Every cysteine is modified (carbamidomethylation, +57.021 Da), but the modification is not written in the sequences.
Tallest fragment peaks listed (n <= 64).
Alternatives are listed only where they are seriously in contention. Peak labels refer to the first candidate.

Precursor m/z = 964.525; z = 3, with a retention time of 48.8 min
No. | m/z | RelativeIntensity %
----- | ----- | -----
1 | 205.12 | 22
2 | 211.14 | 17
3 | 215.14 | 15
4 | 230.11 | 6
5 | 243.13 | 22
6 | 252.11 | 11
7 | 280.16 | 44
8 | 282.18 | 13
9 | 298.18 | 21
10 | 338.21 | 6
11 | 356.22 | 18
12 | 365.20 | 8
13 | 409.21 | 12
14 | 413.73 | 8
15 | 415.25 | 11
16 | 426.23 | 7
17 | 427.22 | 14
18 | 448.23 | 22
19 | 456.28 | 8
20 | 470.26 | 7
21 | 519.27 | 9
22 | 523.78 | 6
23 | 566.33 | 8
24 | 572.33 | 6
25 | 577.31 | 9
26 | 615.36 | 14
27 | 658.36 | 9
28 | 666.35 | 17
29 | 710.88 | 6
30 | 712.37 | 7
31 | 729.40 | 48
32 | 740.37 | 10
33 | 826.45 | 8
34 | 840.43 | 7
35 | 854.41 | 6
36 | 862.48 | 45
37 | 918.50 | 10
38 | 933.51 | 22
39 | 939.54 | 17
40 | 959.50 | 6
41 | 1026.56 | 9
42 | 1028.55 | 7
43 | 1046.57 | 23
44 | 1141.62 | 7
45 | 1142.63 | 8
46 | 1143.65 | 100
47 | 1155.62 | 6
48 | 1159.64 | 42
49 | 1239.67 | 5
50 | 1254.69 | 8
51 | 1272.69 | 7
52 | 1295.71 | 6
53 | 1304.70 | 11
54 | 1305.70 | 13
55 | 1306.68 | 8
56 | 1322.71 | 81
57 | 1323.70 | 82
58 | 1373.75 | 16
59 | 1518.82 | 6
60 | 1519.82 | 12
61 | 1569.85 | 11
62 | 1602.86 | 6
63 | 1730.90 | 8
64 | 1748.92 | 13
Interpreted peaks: y2 +SV = 205.12 | y4 +PI = 415.25 | y6 +HN = 666.35 | y8 +PV = 862.48 | y9 +A = 933.51 | y11 +PL = 1143.65 | y11^2 = 572.33 | y12 +Q[Deamidated] = 1272.69 | y13 +T = 1373.75 | y15 +PV = 1569.85 | b2 +EL = 243.13 | b3 +L = 356.22 | b8 = 918.50 | b9 +Q = 1046.57 | b9^2 = 523.78 | b10 +I = 1159.64 | b11 +Y = 1322.71 | b13 +PV = 1518.82 | b15 +TQ[Deamidated] = 1748.92 | b3-H2O = 338.21 | b9-H2O = 1028.55 | b10-H2O = 1141.62 | b11-H2O = 1304.70 | b14-NH3 = 1602.86 | b15-H2O = 1730.90 | a2 = 215.14 | int. PL = 211.14 | int. HN = 252.11 | int. PVT-H2O = 280.16 | int. PLA = 282.18 | int. PVT = 298.18 | int. LNPT = 426.23 | int. PVTQ[Deamidated] = 427.22 | int. PVHN = 448.23 | int. PTHQI = 577.31 | int. PLAPVH = 615.36 | int. PVHNPI = 658.36 | int. PTHQIY = 740.37 | b10-H2O 13C = 1142.63 | b11-H2O 13C = 1305.70 | b11 13C = 1323.70
Peptide candidates:
- ELLLNPTHQIYPVTQ[Deamidated]PLAPVHNPISV: 0.99
Formula: C134H211N33O38; Monoisotopic mass: 2890.5593 Da; Share of listed intensity explained: 79%; Backbone bonds with an ion: 14 of 25; Protein match: Beta-casein (CSN2, P05814); Organism: Homo sapiens

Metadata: The origin of the sample is Homo sapiens. Sample conditions: material: breast milk. The fragments were produced by HCD.